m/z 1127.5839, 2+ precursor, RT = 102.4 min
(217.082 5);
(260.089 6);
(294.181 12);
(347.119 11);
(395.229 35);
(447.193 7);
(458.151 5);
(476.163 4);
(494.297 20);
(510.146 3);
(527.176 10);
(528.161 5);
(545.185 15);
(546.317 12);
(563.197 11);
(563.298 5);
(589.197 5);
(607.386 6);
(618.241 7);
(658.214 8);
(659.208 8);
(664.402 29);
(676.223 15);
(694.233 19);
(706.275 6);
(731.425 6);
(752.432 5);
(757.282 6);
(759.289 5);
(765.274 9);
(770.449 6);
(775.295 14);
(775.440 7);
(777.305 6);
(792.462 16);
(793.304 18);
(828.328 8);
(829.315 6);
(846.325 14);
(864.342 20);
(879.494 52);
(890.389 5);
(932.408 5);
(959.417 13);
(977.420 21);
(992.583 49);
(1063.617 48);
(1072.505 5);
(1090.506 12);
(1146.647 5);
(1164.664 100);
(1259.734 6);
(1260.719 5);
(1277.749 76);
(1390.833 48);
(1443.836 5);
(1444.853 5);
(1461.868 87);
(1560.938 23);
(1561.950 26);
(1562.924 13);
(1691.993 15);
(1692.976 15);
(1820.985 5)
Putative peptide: SSGDSEMVALLTALSQGLVTFK (probable)
Formula: C98H164N24O34S
Calculated mass: 2253.1562 Da
Intensity explained: 83%
Cleavages seen: 16 of 21
Measured neutral mass: 2253.153 Da
Residues the ladder does not order: S1-D4, S5-E6, F21-K22
Interpreted peaks: {"217.082": "int SE", "260.089": "int SGD", "294.181": "y(2)", "347.119": "b(4)", "395.229": "y(3)", "447.193": "int SEMV", "494.297": "y(4)", "545.185": "b(6)-H2O", "563.197": "b(6)", "607.386": "y(5)", "664.402": "y(6)", "676.223": "b(7)-H2O", "694.233": "b(7)", "775.295": "b(8)-H2O", "775.440": "y(7)-NH3", "792.462": "y(7)", "793.304": "b(8)", "846.325": "b(9)-H2O", "864.342": "b(9)", "879.494": "y(8)", "959.417": "b(10)-H2O", "977.420": "b(10)", "992.583": "y(9)", "1063.617": "y(10)", "1072.505": "b(11)-H2O", "1090.506": "b(11)", "1146.647": "y(11)-H2O", "1164.664": "y(11)", "1259.734": "y(12)-H2O", "1260.719": "y(12)-NH3", "1277.749": "y(12)", "1390.833": "y(13)", "1444.853": "y(14)-NH3", "1461.868": "y(14)", "1560.938": "y(15)", "1561.950": "y(15)+i", "1691.993": "y(16)"}

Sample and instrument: The sample was taken from Homo sapiens. Recorded for this sample: strain: U2OS; treatment: untreated; time: 0 h; extract: His10-SUMO-2 conjugate purification (denaturing). The protease here was trypsin. The technique used to fragment the peptides was HCD.